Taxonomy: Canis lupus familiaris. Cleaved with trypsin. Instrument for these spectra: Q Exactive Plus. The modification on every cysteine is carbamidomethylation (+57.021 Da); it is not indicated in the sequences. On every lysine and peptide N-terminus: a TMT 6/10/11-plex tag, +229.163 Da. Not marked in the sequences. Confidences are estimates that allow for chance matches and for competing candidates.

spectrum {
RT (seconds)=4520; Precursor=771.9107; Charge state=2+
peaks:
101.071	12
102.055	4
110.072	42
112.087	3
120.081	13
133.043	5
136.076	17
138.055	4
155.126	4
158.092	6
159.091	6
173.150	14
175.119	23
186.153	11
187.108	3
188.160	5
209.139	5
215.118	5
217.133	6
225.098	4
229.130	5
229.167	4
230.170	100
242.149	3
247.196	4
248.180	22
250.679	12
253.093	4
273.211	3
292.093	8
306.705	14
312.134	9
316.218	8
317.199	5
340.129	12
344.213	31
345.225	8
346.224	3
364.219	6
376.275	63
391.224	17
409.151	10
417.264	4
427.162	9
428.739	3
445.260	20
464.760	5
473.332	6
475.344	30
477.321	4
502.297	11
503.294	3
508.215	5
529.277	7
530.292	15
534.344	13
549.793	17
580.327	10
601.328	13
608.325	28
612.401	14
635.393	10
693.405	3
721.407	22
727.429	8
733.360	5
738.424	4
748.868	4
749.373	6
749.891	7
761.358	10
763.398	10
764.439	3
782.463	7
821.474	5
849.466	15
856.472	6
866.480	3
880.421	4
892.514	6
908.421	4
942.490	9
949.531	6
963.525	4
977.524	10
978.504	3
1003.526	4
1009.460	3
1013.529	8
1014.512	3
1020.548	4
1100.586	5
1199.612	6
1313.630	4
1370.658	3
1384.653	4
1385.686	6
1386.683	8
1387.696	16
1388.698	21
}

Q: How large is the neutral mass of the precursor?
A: Mass (neutral) 1541.807 Da, computed as (m/z − 1.00728) × 2.

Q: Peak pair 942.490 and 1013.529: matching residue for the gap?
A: The observed gap, 71.039, agrees with the residue mass of alanine (A), 71.037.

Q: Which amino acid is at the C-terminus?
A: That is lysine (K).

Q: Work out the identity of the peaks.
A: intact tag = 230.170, y1 = 376.275, b1 = 344.213, b2 = 530.292, b3 = 601.328, F immonium = 120.081, y3 = 534.344, a2 = 502.297, b4 = 761.358, CFT internal = 409.151, precursor-NH3++ = 763.398, y4 = 635.393, y6 = 942.490, a1 = 316.218, y7 = 1013.529, y5 = 782.463, y8 = 1199.612, W immonium = 159.091, C(cam) immonium = 133.043, a4 = 733.360, y2 = 477.321, b5 = 908.421

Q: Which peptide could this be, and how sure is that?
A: NWACFTGTK (prob. 99%)

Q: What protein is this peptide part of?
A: Dipeptidyl peptidase 1 (CTSC, O97578), residues 108 to 116 (other genes whose proteins hold it: 4).

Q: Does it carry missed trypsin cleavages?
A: Missed sites: 0.